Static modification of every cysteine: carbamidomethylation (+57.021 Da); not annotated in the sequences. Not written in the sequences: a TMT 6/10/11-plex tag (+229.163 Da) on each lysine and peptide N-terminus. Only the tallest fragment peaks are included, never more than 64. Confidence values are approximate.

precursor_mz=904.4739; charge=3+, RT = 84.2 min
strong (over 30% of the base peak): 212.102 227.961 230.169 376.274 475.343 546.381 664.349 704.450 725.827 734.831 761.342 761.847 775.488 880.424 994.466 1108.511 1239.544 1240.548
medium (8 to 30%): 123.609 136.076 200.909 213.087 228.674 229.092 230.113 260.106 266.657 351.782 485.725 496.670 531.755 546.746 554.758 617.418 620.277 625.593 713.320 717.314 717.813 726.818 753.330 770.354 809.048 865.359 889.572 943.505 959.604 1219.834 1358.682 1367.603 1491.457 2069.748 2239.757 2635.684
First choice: EGTFSENNMQTAAAAALASAAVK
Match confidence: 99%
PTMs: only the fixed ones
Molecular formula: C110[13C]8H193N29[15N]2O39S
Theoretical neutral mass: 2710.4002 Da
Precursor error: -0.1 ppm
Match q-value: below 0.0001
Protein match: Brahma associated protein 155 kDa (mor, Q9VF03)
Protein positions: 938-960
Residues the ladder does not order: E1-F4, S5-E6, T11-A15, A16-L17
Fragment matches:
* 376.274 = y1
* 475.343 = y2
* 546.381 = y3
* 617.418 = y4
* 704.450 = y5
* 775.488 = y6
* 959.604 = y8
* 664.349 = b4
* 880.424 = b6
* 994.466 = b7
* 1108.511 = b8
* 1239.544 = b9
* 1367.603 = b10
* 212.102 = ASA-18 internal
* 230.113 = ASA internal
* 230.169 = whole tag
* 1240.548 = b9 M+1

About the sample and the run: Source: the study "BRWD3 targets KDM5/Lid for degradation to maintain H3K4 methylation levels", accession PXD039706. Organism of origin: Drosophila melanogaster. 18-24 h embryos lysed in NP40 buffer; anti-HA magnetic bead IP; methanol/chloroform precipitation, trypsin digestion, TMT10plex labelling, pooled; MudPIT (C18/SCX) nanoLC-MS/MS with data-dependent HCD on Orbitrap. The sample: material: embryos; time: 18-24 h after egg laying; extract: anti-HA immunoprecipitation; mixed conditions: BRWD3-HA IP and Oregon-R control IP, 3 replicates each. The digestion used trypsin. Measured on Orbitrap Fusion (HCD).